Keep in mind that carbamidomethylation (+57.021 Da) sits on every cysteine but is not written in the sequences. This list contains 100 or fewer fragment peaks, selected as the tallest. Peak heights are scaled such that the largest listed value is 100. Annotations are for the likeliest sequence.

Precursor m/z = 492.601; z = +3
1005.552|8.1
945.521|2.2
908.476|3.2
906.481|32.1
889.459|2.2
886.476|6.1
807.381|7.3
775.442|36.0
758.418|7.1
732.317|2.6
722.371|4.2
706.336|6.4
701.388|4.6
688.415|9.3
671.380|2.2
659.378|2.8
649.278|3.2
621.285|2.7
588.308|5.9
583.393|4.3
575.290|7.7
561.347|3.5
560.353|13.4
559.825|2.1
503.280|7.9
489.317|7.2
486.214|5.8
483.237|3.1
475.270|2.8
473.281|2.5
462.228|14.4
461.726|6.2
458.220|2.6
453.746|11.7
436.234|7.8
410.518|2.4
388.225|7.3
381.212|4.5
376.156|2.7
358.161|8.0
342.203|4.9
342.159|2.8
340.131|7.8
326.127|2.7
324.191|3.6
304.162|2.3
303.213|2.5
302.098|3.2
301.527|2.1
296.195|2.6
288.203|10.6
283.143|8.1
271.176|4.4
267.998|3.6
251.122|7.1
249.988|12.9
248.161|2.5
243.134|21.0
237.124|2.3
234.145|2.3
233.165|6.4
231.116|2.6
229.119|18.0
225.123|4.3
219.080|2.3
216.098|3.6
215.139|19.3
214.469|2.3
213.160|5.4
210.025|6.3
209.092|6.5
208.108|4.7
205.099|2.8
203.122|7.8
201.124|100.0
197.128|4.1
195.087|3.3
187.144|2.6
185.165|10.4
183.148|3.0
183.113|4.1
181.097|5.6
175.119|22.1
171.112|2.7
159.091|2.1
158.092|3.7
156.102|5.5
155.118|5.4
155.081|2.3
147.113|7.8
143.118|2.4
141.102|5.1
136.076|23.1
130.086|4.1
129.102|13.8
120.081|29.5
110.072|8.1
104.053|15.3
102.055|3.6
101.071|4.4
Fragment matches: 175.119 is y1 +R, 303.213 is y2 +K, 489.317 is y4 +SV, 560.353 is y5 +A, 688.415 is y6 +Q, 775.442 is y7 +S, 388.225 is y7^2, 906.481 is y8 +M, 453.746 is y8^2, 1005.552 is y9 +V, 503.280 is y9^2, 559.825 is y10^2 +L, 229.119 is b2 +DI, 358.161 is b3 +E, 158.092 is y1-NH3, 671.380 is y6-NH3, 758.418 is y7-NH3, 889.459 is y8-NH3, 201.124 is a2, 185.165 is LV-CO internal, 203.122 is VM-CO internal, 213.160 is LV internal, 215.139 is IE-CO internal, 216.098 is SQ internal, 219.080 is MS internal, 225.123 is IE-H2O internal, 231.116 is VM internal, 243.134 is IE internal, 324.191 is ELV-H2O internal, 342.203 is ELV internal, 101.071 is immonium Q, 102.055 is immonium E, 104.053 is immonium M
Leading candidate: DIELVMSQASVKR 0.99
PTMs: none; Elemental formula: C62H110N18O21S; Backbone bonds with an ion: 10 of 12; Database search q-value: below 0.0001; Stretches of unproven order: D1-I2, S10-V11

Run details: The sample is from Dreissena rostriformis bugensis. Conditions of this sample: material: digestive gland. The peptides result from digestion with trypsin. Tandem mass spectra were obtained on Q Exactive HF-X.